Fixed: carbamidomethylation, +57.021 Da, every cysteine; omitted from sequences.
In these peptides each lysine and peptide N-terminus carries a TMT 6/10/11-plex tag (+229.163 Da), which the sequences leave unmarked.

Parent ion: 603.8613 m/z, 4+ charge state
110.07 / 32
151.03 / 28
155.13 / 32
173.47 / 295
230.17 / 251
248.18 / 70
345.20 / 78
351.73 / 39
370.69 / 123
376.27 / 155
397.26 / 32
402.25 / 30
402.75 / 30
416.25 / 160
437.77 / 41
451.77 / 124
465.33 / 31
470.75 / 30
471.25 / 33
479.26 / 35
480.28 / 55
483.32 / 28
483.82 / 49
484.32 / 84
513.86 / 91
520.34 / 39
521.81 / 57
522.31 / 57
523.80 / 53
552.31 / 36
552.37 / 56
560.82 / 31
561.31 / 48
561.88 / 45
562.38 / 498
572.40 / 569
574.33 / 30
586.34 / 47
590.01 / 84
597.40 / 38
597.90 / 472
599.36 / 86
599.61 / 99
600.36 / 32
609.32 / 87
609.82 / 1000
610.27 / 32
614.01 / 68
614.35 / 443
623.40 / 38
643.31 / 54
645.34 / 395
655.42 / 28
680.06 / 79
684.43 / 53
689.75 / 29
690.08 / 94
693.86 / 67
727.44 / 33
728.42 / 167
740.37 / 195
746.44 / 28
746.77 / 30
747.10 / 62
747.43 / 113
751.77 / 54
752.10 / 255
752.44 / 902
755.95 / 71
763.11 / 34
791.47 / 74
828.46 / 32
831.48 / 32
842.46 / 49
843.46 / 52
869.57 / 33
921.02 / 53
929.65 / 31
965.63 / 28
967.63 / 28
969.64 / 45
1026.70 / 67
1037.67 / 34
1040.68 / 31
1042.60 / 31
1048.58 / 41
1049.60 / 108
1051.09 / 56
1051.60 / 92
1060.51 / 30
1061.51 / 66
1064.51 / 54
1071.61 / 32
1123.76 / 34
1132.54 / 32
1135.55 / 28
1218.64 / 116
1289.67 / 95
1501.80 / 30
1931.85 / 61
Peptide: DKEAGSGDAPPKPVK [0.99]
Mods: only the fixed ones; Chemical formula: C96[13C]16H186N22[15N]4O31; Error: -1.4 ppm; Share of listed intensity explained: 55%; Protein match: Putative chromatin structure remodeling complex protein (CTHT_0037900, G0S882); Location: 328-342; Observed mass: 2411.416 Da; Stretches of unproven order: P13-V14
Annotated peaks: 230.17 = intact tag; 345.20 = b1; 351.73 = b2(2+); 376.27 = y1; 416.25 = b3(2+); 451.77 = b4(2+); 465.33 = y4(2+); 480.28 = b5(2+); 513.86 = y5(2+); 523.80 = b6(2+); 552.31 = b7(2+); 552.37 = int PPK; 562.38 = y6(2+); 572.40 = y3; 597.90 = y7(2+); 599.36 = precursor-18(4+); 599.61 = precursor-17(4+); 609.82 = b8(2+); 614.35 = b12(3+); 623.40 = int APPK; 645.34 = b9(2+); 655.42 = y8(2+); 690.08 = y14(3+); 693.86 = b10(2+); 727.44 = y10(2+); 747.43 = y11-17(2+); 755.95 = y11(2+); 791.47 = y12(2+); 921.02 = b12(2+); 929.65 = y4; 1026.70 = y5; 1123.76 = y6; 1218.64 = b8; 1289.67 = b9

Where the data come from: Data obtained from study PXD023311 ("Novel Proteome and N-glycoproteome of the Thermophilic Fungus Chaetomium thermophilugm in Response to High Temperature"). Sample origin: Thermochaetoides thermophila. Sample conditions: strain: CGMCC 3.17990; material: mycelium; medium: CCM medium; time: 3 days growth; temperature: 30, 50 and 55 °C mixed in one TMT set; fraction: 1. Digestion was done with trypsin. The peptide ions were fragmented by HCD; the mass spectrometer was Q Exactive Plus.